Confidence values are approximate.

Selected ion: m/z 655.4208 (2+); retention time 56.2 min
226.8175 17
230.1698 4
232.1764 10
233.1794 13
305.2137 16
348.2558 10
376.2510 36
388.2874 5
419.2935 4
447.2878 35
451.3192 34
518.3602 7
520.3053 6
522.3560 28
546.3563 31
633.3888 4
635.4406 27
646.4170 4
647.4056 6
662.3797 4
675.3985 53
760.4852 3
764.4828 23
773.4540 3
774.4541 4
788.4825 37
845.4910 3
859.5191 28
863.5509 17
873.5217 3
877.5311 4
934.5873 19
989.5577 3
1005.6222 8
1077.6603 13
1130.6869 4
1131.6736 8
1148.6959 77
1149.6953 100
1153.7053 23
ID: (+304.21)-AAVELAK(+304.21)
Estimated probability: 99%
Mods: a TMTpro tag on the N-terminus and a TMTpro tag on K7
Formula: C47[13C]14H106N10[15N]4O16
Calculated monoisotopic mass: 1308.8262 Da
Mass error: +0.6 ppm
Matched intensity: 57%
Bond coverage: 6 of 6
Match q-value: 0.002
Residues whose order the peaks leave open: none
Ions assigned: y1 = 451.3192, y2 = 522.3560, y3 = 635.4406, y4 = 764.4828, y5 = 863.5509, y6 = 934.5873, b1 = 376.2510, b2 = 447.2878, b3 = 546.3563, b4 = 675.3985, b5 = 788.4825, b6 = 859.5191, a1 = 348.2558, a2 = 419.2935, a3 = 518.3602, a4 = 647.4056, a5 = 760.4852, parent-H2O++ = 646.4170, cleaved tag = 305.2137

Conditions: Digestion protease: trypsin. The data come from Orbitrap Fusion Lumos.